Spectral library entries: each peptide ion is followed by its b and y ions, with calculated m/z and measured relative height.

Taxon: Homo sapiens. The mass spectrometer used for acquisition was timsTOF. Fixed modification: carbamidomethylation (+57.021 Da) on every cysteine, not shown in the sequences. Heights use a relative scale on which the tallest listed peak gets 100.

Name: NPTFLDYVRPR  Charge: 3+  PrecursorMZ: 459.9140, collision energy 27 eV
272.1717 25 y(2)
345.7059 66 y(5)++
403.2194 100 y(6)++
428.2728 22 y(3)
459.7614 82 y(7)++
533.2957 61 y(8)++
583.8195 63 y(9)++
632.3458 38 y(10)++
690.4045 32 y(5)
805.4315 44 y(6)
918.5156 16 y(7)

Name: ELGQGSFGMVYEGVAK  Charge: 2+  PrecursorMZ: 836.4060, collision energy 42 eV
218.1499 46 y(2)
374.2398 78 y(4)
503.2824 78 y(5)
666.3457 76 y(6)
719.3359 85 b(7)
765.4141 56 y(7)
896.4546 100 y(8)
953.4761 34 y(9)
1100.5446 21 y(10)
1169.5295 45 b(11)
1187.5765 55 y(11)
1244.5980 40 y(12)
1429.6780 29 y(14)

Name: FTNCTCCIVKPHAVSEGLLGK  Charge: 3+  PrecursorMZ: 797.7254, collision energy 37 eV
363.1663 55 b(3)
430.3024 39 y(4)
523.1970 32 b(4)
554.3115 57 y(11)++
618.3589 70 y(12)++
624.2446 14 b(5)
667.8932 70 y(13)++
703.3985 100 y(7)
724.4352 55 y(14)++
784.2753 44 b(6)
802.4669 22 y(8)
804.4505 61 y(15)++
873.5040 36 y(9)
884.4658 72 y(16)++
934.9897 41 y(17)++
944.3059 25 b(7)
1015.0050 53 y(18)++
1037.9790 26 b(18)++
1072.0265 55 y(19)++
1094.5210 28 b(19)++
1107.6157 33 y(11)
1122.5503 48 y(20)++
1123.0317 36 b(20)++
1156.4584 31 b(9)

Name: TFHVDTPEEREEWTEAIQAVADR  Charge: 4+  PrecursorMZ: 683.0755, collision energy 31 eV
290.1459 34 y(2)
361.1830 52 y(3)
460.2514 65 y(4)
531.2885 62 y(5)
600.2776 14 b(5)
659.3471 76 y(6)
701.3253 29 b(6)
735.8284 36 b(12)++
772.4312 34 y(7)
828.8681 57 b(13)++
879.3919 38 b(14)++
943.9132 100 b(15)++
979.4318 38 b(16)++
1035.9738 56 b(17)++

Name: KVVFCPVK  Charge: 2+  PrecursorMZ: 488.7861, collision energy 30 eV
343.2340 47 y(3)
474.3075 24 b(4)
503.2646 100 y(4)
634.3381 19 b(5)
650.3331 20 y(5)
731.3909 33 b(6)
749.4015 83 y(6)
848.4698 8 y(7)

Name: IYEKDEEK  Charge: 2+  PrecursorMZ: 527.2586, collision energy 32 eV
405.1980 100 y(3)
520.2249 56 y(4)
648.3199 89 y(5)
649.3192 57 b(5)
777.3625 53 y(6)
778.3618 45 b(6)
940.4258 61 y(7)